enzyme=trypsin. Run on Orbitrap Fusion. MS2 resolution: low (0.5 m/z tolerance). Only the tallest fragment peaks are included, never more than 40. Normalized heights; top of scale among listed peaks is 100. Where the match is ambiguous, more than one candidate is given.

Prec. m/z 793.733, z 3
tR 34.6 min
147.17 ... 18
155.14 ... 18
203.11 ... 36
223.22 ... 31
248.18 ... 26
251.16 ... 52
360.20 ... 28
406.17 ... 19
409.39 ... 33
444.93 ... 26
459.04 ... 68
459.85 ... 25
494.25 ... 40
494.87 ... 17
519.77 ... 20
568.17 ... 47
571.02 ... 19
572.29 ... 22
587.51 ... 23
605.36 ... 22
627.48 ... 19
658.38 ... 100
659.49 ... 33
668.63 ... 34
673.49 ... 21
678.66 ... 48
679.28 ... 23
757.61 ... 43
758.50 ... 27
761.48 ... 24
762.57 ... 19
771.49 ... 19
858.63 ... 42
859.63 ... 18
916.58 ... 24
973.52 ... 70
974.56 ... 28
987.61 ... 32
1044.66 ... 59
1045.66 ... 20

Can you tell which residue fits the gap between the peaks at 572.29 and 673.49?
Between the peaks lies a gap of 101.20, matching threonine (T), for which the residue mass is 101.05.

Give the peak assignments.
360.20 [y3 +GQR], 587.51 [y5 +QV], 658.38 [y6 +A], 757.61 [y7 +V], 858.63 [y8 +T], 973.52 [y9 +D], 1044.66 [y10 +A], 251.16 [b2 +HL], 572.29 [b5 +LAH], 673.49 [b6 +T], 409.39 [b8²⁺ +SG], 916.58 [b9 +V], 987.61 [b10 +A], 494.25 [b10²⁺], 568.17 [b11²⁺ +M[Oxidation]], 668.63 [b13²⁺ +NS], 761.48 [b15²⁺ +AD], 223.22 [a2], 459.04 [b9²⁺ or y4], 659.49 [y6 iso1], 758.50 [y7 iso1], 859.63 [y8 iso1], 974.56 [y9 iso1], 1045.66 [y10 iso1]

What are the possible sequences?
HLLAHTSGVAM[Oxidation]NSADTVAQVGQR
Est. probability: 99%

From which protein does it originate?
Beta-lactamase (MSMEI_4237, I7FPQ1), residues 77 to 99 (other genes whose proteins hold it: 1).

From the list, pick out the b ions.
b2, b5, b6, b8, b9, b10, b11, b13 and b15.

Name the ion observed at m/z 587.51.
At m/z 587.51 the ion is y5, which denotes the last 5 residues (QVGQR), charge 1+.